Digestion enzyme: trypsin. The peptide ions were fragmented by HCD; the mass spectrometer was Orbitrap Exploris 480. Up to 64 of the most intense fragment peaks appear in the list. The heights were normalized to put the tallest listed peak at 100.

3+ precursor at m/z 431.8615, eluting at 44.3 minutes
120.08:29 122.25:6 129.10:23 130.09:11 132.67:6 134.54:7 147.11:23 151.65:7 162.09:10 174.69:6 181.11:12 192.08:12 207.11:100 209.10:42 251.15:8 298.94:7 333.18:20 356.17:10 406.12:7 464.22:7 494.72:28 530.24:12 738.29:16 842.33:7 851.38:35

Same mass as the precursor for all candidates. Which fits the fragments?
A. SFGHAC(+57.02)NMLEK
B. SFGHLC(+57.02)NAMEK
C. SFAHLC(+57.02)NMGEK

Candidate C. Number of matched b and y ions: 2 for A, 2 for B and 7 for C.

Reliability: 0.99
Peak annotations:
120.08: immonium F
129.10: y1-H2O
130.09: y1-NH3
147.11: y1
181.11: internal AH-CO
207.11: a2
209.10: internal AH
251.15: internal HL
333.18: y3
356.17: internal FAH
406.12: internal C(+57.02)NM
464.22: y4
494.72: y8++
530.24: y9++
738.29: y6
851.38: y7